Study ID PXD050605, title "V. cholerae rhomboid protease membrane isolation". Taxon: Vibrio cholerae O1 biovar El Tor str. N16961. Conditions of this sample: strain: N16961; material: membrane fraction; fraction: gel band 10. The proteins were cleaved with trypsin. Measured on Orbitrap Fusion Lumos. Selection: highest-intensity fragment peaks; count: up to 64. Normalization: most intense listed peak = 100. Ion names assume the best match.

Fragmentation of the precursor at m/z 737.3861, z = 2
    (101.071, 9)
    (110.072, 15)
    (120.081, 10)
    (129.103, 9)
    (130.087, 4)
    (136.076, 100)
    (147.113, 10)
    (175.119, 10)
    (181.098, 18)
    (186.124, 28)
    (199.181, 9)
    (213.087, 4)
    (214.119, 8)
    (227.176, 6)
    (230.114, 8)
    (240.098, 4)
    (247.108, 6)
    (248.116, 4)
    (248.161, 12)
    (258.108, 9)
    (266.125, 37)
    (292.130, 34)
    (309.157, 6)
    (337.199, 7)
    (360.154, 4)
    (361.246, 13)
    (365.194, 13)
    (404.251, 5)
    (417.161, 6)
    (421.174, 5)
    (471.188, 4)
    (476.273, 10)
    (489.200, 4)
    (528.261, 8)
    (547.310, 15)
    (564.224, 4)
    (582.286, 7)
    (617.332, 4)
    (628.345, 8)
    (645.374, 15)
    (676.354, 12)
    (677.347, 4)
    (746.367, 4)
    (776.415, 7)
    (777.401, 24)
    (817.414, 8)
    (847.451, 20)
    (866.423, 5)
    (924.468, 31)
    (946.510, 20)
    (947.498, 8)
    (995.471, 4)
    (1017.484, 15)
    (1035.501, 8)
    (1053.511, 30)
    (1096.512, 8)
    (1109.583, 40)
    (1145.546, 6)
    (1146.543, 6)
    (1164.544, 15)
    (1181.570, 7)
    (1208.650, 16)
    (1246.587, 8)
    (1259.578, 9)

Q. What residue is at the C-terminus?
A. Arginine, written R.

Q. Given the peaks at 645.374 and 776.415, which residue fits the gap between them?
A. Difference 131.041, in line with methionine (M) (residue mass 131.040).

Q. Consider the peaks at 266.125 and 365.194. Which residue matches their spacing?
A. Spacing 99.069 -> valine (V), residue mass 99.068.

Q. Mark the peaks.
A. 175.119 y1 +R | 645.374 y5 | 776.415 y6 +M | 847.451 y7 +A | 1109.583 y9 +YV | 1208.650 y10 +V | 266.125 b3 +AGH | 365.194 b4 +V | 528.261 b5 +Y | 628.345 y5-17 | 248.116 b3-18 | 101.071 a2 | 337.199 a4 | 110.072 imm(H) | 136.076 imm(Y)

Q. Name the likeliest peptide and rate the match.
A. AGHVYVAMPPLYR, 0.99
Looks chimeric with: NVYTEEAFDTGVK [z=2] - 147.113 y1 | 214.119 b2 | 404.251 y4 | 866.423 y8 | 995.471 y9 | 1096.512 y10 | 1259.578 y11